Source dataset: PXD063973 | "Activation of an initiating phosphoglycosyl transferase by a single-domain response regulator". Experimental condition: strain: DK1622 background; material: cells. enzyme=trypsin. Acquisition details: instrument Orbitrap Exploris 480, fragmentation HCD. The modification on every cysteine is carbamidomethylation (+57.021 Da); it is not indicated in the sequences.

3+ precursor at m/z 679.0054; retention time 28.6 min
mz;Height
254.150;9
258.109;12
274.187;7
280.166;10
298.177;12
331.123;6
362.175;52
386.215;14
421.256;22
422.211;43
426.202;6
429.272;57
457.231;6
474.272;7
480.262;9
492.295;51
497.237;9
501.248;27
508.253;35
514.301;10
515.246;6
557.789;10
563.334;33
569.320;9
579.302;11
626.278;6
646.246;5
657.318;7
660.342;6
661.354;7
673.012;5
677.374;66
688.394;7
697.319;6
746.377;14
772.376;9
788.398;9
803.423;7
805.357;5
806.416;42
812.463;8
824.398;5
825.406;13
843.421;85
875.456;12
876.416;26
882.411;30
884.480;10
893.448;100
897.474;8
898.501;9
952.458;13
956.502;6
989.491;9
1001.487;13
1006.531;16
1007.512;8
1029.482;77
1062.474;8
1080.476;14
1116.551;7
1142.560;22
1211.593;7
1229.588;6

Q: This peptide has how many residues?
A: Peptide length = 19 residues.

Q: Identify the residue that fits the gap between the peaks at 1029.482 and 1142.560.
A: The difference is 113.078, which corresponds to leucine or isoleucine (L/I), residue mass 113.084.

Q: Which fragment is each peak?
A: {"b3": 258.11, "y2": 274.19, "int(SEN)": 331.12, "y3": 421.26, "y4": 492.30, "b5": 508.25, "b10^2+": 515.25, "y5": 563.33, "y6-17": 660.34, "p-18^3+": 673.01, "y6": 677.37, "y7-18": 788.40, "y7": 806.42, "y15-17^2+": 824.40, "y8-17": 876.42, "b9": 882.41, "y8": 893.45, "a10": 1001.49, "y9": 1006.53, "b10": 1029.48, "b11": 1142.56, "b12-18": 1211.59, "b12": 1229.59}

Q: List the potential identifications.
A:
#1 ADAIHPGYGFLSENAAFVR, 99%

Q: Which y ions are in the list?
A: y2, y3, y4, y5, y6, y7, y8 and y9.

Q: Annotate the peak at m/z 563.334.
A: m/z 563.334 is y5: the last 5 residues (AAFVR), charge 1+.